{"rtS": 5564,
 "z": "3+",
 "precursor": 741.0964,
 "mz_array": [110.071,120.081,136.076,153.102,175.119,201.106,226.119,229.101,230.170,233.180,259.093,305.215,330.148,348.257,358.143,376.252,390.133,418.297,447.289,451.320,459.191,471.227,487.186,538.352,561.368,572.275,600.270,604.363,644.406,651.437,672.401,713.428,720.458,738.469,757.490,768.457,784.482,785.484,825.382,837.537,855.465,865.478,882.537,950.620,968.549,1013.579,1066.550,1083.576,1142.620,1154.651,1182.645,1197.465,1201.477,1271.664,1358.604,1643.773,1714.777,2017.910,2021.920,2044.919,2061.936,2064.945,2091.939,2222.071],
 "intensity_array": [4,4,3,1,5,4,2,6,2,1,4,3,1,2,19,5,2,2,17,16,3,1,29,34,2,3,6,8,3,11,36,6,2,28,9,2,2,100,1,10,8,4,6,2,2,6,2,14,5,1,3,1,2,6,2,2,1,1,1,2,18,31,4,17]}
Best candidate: (+304.21)-AAPQLPMEELVSLSK(+304.21) (99%)
Chemical formula: C87[13C]14H171N19[15N]4O29S | Monoisotopic mass: 2220.2685 Da | Error: -0.5 ppm | From protein: Afamin (Afm, P36953) | Measured neutral mass: 2220.267 Da | Residues the ladder does not order: P3-Q4
Explained peaks:
mz,ion
201.106,int PM-CO
226.119,int PQ
229.101,int PM
259.093,int EE
305.215,whole tag
348.257,a1
358.143,int PME
376.252,b1
390.133,int MEE
447.289,b2
451.320,y1
471.227,int LPME
487.186,int PMEE
538.352,y2
600.270,int PMEEL
644.406,a4
651.437,y3
672.401,b4
720.458,y4-H2O
738.469,y4
757.490,a5
768.457,b5-NH3
785.484,b5
837.537,y5
882.537,b6
950.620,y6
1013.579,b7
1142.620,b8
1271.664,b9

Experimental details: Source species: Rattus norvegicus. The proteins were cleaved with trypsin. Note that the instrument was Q Exactive HF.